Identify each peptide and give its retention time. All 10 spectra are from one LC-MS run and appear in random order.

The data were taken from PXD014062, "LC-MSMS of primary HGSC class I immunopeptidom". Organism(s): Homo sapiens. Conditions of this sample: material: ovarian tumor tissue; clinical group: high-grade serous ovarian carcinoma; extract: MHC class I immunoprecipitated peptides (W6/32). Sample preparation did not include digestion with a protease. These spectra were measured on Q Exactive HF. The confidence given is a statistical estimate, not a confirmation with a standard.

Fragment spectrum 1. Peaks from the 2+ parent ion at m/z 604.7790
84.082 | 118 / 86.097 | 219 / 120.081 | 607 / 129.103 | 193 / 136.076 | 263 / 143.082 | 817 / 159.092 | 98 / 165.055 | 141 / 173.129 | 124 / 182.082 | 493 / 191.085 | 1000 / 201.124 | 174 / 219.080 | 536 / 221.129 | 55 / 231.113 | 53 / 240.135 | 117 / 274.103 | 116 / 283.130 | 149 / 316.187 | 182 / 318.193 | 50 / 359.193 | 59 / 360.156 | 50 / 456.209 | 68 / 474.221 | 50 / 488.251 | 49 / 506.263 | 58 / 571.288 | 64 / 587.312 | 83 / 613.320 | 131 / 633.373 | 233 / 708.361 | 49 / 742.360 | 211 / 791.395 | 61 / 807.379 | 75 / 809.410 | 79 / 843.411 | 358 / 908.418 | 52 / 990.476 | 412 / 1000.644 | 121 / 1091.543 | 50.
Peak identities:
- immonium K-NH3, 84.082
- immonium F, 120.081
- immonium Y, 136.076
- y1, 182.082
- a2, 191.085
- b2, 219.080
- y2, 283.130
- int(TEK), 359.193
- int(FTEK), 506.263
- y5, 613.320
- y6, 742.360
- b7-H2O, 807.379
- y7, 843.411
- b8-H2O, 908.418
- y8, 990.476
Candidate: SMFTEKTTTY
Probability: 0.99
Elution time: 54.1 minutes

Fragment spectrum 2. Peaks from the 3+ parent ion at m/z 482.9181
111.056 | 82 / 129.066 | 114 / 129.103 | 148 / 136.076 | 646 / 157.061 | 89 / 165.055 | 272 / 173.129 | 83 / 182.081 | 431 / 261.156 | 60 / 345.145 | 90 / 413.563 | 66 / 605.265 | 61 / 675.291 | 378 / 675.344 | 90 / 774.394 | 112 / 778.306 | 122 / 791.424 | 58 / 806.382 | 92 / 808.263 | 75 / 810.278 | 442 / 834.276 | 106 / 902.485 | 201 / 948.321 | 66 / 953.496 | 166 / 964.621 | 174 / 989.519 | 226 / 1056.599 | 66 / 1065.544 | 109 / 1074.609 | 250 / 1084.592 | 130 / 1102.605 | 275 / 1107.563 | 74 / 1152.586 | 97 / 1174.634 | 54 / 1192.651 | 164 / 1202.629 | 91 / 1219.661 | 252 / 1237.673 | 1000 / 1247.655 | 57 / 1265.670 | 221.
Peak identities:
- immonium Y, 136.076
- y1, 182.081
- y2, 345.145
- b6, 774.394
- b7, 902.485
- b8, 989.519
- a9, 1074.609
- b9-H2O, 1084.592
- b9, 1102.605
- a10, 1237.673
- b10-H2O, 1247.655
- b10, 1265.670
Candidate: RMKETQKSIYY
Probability: 0.99
Elution time: 34.4 minutes

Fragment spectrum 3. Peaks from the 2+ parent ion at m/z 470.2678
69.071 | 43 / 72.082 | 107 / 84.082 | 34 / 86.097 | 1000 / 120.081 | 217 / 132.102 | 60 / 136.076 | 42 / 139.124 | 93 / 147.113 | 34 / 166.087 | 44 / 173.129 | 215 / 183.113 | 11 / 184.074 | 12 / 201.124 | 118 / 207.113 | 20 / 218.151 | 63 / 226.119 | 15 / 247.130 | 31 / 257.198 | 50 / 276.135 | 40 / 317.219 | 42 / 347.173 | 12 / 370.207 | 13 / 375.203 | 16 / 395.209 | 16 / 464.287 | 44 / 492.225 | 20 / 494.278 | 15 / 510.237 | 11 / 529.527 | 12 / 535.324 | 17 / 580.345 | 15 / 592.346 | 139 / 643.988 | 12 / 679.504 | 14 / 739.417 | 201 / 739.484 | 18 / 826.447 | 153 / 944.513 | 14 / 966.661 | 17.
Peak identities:
- immonium V, 72.082
- immonium K-NH3, 84.082
- immonium L/I, 86.097
- immonium F, 120.081
- y1, 147.113
- a2, 173.129
- b2-H2O, 183.113
- b2, 201.124
- y2, 218.151
- int(FGA), 276.135
- y3, 317.219
- y7^2+, 370.207
- int(GAFV), 375.203
- y4, 464.287
- y5, 535.324
- y6, 592.346
- y7, 739.417
- y8, 826.447
Candidate: ISFGAFVAK
Probability: 0.99
Elution time: 81.0 minutes

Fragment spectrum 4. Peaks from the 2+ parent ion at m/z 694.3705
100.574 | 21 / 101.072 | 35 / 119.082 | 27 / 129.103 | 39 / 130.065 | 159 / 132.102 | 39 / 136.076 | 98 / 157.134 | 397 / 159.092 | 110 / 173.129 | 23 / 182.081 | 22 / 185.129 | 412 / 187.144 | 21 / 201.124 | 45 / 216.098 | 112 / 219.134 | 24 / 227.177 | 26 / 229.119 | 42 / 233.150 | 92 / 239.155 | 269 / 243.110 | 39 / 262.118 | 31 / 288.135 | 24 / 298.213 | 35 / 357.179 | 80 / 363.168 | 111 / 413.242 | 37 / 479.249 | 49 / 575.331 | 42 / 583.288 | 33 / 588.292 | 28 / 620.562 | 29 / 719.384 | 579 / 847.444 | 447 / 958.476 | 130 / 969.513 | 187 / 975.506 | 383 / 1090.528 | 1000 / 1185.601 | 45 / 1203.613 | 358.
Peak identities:
- immonium Q, 101.072
- y1, 132.102
- a2, 157.134
- immonium W, 159.092
- b2, 185.129
- int(LD-CO), 201.124
- int(LL), 227.177
- int(LD), 229.119
- y2, 233.150
- int(WT), 288.135
- b3, 298.213
- int(LDQ), 357.179
- b4, 413.242
- y8-H2O^2+, 479.249
- y4, 575.331
- y6, 719.384
- y7, 847.444
- y8-NH3, 958.476
- b9, 969.513
- y8, 975.506
- y9, 1090.528
- y10-H2O, 1185.601
- y10, 1203.613
Candidate: ALLDQQGSRWTL
Probability: 0.99
Elution time: 88.6 minutes

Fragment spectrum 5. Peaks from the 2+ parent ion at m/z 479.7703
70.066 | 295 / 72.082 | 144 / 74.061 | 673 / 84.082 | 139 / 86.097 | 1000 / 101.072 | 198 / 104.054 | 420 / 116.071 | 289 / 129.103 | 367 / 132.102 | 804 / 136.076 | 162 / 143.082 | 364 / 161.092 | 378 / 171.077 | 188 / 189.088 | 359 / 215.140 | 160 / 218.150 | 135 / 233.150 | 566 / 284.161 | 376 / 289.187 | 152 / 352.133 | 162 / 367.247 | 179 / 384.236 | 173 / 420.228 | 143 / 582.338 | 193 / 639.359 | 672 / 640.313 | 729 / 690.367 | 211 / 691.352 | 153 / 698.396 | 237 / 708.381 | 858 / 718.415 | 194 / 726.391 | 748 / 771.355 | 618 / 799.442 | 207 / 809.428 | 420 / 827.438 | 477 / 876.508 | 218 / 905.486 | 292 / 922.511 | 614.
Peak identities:
- immonium P, 70.066
- immonium T, 74.061
- immonium L/I, 86.097
- y1, 132.102
- y2-H2O, 215.140
- y2, 233.150
- b3, 367.247
- b5, 582.338
- b6, 639.359
- a7, 698.396
- b7-H2O, 708.381
- b7, 726.391
- a8, 799.442
- b8-H2O, 809.428
- b8, 827.438
Candidate: RPITNGSTL
Probability: 0.99
Apparently also in the isolation window: STMGYMAAK, 2+, precursor 480.22. Ions: b2 189.088, y2 218.150, y3 289.187, y4 420.228, y6 640.313, y7 771.355
Elution time: 35.5 minutes

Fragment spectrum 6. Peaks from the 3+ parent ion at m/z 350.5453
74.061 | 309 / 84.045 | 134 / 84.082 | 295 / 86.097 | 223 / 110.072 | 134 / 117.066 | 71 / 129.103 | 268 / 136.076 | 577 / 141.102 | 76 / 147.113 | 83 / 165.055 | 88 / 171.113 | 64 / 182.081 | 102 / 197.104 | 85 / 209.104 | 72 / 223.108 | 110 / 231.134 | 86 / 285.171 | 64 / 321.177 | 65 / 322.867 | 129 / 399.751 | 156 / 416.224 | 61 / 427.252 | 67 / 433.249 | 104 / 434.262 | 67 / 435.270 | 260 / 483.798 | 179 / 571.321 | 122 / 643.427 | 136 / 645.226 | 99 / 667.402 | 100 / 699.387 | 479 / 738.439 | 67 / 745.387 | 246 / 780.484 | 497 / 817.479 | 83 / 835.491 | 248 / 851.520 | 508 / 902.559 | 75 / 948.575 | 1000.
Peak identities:
- a1, 74.061
- immonium Q-NH3, 84.045
- immonium K-NH3, 84.082
- immonium L/I, 86.097
- immonium H, 110.072
- a2, 171.113
- y5, 643.427
- y6, 780.484
- y7, 851.520
- y8, 948.575
Candidate: TPAHVRKQL
Probability: 0.98
Apparently also in the isolation window: GSYSSHISSK, 3+, precursor 351.50. Ions: y1 147.113, y3 321.177, y4 434.262, y5 571.321, y7 745.387
Elution time: 16.3 minutes

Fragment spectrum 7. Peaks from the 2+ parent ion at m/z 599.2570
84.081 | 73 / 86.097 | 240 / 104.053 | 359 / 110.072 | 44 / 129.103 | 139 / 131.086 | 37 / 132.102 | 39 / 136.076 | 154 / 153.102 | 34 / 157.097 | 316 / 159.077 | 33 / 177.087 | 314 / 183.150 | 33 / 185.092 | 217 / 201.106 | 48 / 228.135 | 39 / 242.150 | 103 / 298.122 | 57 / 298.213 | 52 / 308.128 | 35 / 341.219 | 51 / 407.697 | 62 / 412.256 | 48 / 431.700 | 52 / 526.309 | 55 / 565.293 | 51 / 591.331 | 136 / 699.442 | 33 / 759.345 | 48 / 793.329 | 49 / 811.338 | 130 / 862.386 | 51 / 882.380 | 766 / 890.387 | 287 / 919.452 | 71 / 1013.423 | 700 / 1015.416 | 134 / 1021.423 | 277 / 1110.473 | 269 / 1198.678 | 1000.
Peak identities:
- immonium M, 104.053
- a2, 157.097
- y2-H2O, 159.077
- y2, 177.087
- b2, 185.092
- b3-H2O, 298.122
- y3, 308.128
- b7, 759.345
- y7-H2O, 793.329
- y7, 811.338
- a8, 862.386
- y8, 882.380
- b8, 890.387
- y9, 1013.423
- b9, 1021.423
- y10, 1110.473
Candidate: SPMAERSMMSA
Probability: 0.99
Elution time: 45.7 minutes

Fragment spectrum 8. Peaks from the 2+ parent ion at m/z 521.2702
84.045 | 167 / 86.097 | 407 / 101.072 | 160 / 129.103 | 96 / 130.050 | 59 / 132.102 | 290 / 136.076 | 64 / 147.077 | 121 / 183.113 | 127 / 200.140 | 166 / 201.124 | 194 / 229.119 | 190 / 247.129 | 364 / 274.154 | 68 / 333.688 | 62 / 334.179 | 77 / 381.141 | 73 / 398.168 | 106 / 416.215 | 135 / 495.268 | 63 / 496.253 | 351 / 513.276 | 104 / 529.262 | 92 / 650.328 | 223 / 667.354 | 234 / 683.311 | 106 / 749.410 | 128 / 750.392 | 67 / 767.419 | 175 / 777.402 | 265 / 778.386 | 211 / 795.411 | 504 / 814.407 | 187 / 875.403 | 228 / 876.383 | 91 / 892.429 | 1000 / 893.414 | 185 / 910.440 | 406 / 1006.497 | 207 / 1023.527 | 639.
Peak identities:
- immonium E-H2O, 84.045
- immonium L/I, 86.097
- a1, 101.072
- y1, 132.102
- a2, 200.140
- y2-H2O, 229.119
- y2, 247.129
- b6^2+, 334.179
- int(PGQD), 398.168
- b4-H2O, 495.268
- b4-NH3, 496.253
- b4, 513.276
- y5, 529.262
- b6-NH3, 650.328
- b6, 667.354
- a7, 767.419
- b7-H2O, 777.402
- b7-NH3, 778.386
- b7, 795.411
- y7, 814.407
- b8-H2O, 892.429
- b8-NH3, 893.414
- b8, 910.440
Candidate: QVREPGQDL
Probability: 0.99
Elution time: 35.9 minutes

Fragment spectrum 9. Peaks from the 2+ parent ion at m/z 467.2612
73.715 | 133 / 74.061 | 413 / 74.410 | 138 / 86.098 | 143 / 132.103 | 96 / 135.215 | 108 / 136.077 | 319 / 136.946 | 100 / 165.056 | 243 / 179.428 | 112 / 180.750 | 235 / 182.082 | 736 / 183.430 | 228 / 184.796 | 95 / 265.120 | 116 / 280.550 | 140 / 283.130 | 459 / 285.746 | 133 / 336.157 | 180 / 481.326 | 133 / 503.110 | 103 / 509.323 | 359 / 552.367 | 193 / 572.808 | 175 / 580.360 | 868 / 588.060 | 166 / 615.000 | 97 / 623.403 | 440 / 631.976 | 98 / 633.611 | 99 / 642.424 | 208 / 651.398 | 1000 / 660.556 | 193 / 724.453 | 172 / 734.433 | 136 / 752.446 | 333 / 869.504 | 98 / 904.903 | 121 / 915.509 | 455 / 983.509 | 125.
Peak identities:
- immonium T, 74.061
- immonium Y, 136.077
- y1, 182.082
- y2-H2O, 265.120
- y2, 283.130
- y3-H2O, 336.157
- a5, 481.326
- b5, 509.323
- a6, 552.367
- b6, 580.360
- a7, 623.403
- b7, 651.398
- a8, 724.453
- b8-H2O, 734.433
- b8, 752.446
Candidate: RVGPVAATY
Probability: 0.99
Elution time: 41.6 minutes

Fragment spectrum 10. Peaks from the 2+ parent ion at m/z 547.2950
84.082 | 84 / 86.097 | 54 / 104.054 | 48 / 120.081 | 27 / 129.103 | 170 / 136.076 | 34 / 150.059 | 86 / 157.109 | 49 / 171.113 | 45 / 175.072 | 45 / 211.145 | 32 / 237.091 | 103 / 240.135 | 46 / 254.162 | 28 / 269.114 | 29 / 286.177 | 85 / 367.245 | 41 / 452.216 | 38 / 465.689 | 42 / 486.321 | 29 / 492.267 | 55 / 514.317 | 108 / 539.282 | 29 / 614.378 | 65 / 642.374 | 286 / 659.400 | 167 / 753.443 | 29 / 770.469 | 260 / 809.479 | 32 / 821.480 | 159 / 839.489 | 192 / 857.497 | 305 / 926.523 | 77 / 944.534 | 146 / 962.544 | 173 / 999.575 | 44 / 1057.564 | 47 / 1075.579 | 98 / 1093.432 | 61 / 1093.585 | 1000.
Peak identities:
- immonium K-NH3, 84.082
- immonium L/I, 86.097
- immonium M, 104.054
- immonium F, 120.081
- y1, 150.059
- int(SS), 175.072
- int(PL), 211.145
- y2, 237.091
- b2, 254.162
- b3, 367.245
- y4, 452.216
- a4, 486.321
- b4, 514.317
- a5, 614.378
- b5, 642.374
- b6-NH3, 753.443
- b6, 770.469
- b7-H2O, 839.489
- b7, 857.497
- b8-H2O, 926.523
- b8, 944.534
- precursor, 1093.585
Candidate: RPLFQKSSM
Probability: 0.99
Elution time: 44.1 minutes